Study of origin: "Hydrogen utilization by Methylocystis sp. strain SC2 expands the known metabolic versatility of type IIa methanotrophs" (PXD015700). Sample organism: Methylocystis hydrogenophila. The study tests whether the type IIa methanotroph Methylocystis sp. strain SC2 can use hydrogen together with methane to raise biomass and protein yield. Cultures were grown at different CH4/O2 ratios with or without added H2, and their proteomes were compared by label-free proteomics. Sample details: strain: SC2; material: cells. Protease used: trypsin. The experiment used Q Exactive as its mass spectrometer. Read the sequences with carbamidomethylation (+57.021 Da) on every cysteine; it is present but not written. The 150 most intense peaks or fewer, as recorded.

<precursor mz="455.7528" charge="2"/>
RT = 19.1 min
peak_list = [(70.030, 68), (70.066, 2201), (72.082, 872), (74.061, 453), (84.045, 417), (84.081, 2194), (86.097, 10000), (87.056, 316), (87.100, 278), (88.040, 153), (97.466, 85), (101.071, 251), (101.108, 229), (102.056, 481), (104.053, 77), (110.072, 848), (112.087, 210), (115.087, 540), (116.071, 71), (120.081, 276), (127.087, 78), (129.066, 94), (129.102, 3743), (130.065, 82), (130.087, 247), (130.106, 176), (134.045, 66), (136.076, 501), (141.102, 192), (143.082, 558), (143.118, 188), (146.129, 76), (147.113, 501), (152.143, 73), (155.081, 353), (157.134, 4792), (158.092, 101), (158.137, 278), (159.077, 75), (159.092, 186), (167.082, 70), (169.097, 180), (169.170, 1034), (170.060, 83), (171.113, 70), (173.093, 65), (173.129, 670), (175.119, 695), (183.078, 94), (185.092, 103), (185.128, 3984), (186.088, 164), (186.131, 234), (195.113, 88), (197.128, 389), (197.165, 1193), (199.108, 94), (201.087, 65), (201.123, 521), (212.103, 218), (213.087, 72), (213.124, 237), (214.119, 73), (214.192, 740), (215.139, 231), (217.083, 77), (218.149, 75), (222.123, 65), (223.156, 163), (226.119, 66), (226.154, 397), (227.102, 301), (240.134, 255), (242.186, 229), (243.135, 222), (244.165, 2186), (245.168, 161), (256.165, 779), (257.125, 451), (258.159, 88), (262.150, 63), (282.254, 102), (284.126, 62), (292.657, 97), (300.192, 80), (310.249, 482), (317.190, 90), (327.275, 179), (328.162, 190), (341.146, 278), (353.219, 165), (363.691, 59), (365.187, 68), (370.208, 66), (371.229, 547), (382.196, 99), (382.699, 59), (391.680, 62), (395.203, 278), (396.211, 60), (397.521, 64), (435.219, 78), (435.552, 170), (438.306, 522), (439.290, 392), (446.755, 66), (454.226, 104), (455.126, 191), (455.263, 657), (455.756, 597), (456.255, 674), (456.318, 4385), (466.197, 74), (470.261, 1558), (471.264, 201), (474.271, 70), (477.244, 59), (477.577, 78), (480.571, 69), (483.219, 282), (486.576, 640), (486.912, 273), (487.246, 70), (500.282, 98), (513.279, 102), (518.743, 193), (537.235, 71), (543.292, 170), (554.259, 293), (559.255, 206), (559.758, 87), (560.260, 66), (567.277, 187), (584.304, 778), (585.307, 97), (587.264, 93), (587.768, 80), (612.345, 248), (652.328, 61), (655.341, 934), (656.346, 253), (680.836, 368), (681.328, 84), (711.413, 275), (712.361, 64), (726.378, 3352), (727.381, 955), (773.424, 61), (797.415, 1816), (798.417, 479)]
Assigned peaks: y1 = 147.113, y2 = 244.165, y4 = 470.261, y5 = 584.304, y5²⁺ = 292.657, y6 = 655.341, y7 = 726.378, y7²⁺ = 363.691, y8 = 797.415, b2 = 185.128, b3 = 256.165, y1-H2O = 129.102, y1-NH3 = 130.087, y2-H2O = 226.154, y5-NH3 = 567.277, a2 = 157.134, precursor²⁺ = 455.756, int AA-CO = 115.087, int AA = 143.082, int AN-CO = 158.092, int AN = 186.088, int PE-CO = 199.108, int NP = 212.103, int AAA = 214.119, int PE = 227.102, int AAN = 257.125, int AAAN = 328.162, int NPE = 341.146, immonium P = 70.066, immonium E-H2O = 84.045, immonium K-NH3 = 84.081, immonium L/I = 86.097, immonium N = 87.056, immonium K = 101.108, immonium E = 102.056, immonium L/I M+1 = 87.100, y1-H2O M+1 = 130.106, a2 M+1 = 158.137, b2 M+1 = 186.131, y2 M+1 = 245.168, precursor²⁺ M+1 = 456.255, y4 M+1 = 471.264, y5 M+1 = 585.307, y6 M+1 = 656.346, y7 M+1 = 727.381, y8 M+1 = 798.417
Ranking:
* LAAANPEPK, 99%
PTMs: none; Chemical formula: C40H67N11O13; Calculated mass: 909.4920 Da; Precursor error: -1.0 ppm; Share of listed intensity explained: 65%; Residues the ladder does not order: P6-E7